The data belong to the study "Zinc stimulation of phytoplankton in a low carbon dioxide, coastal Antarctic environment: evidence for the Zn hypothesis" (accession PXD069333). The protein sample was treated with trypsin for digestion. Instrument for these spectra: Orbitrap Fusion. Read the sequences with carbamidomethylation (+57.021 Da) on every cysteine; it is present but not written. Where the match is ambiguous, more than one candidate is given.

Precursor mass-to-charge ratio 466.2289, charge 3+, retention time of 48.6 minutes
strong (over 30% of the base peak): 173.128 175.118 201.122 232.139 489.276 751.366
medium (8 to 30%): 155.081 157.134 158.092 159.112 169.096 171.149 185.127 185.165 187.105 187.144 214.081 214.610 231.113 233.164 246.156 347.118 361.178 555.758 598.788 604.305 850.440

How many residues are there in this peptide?
It contains 13 residues.

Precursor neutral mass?
Neutral mass: 1395.665 Da; formula: (m/z − 1.00728) × 3.

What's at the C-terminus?
Arginine (R)

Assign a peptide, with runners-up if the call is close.
ISSGSDVFDKEGR [0.99]

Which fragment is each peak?
- 175.118: y1 +R
- 232.139: y2 +G
- 361.178: y3 +E
- 489.276: y4 +K
- 604.305: y5 +D
- 751.366: y6 +F
- 850.440: y7 +V
- 201.122: b2 +IS
- 158.092: y1-NH3
- 173.128: a2
- 347.118: SGSD internal

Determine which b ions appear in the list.
b2.

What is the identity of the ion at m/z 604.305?
m/z 604.305 is labelled y5, which refers to the last 5 residues (DKEGR), charge 1+.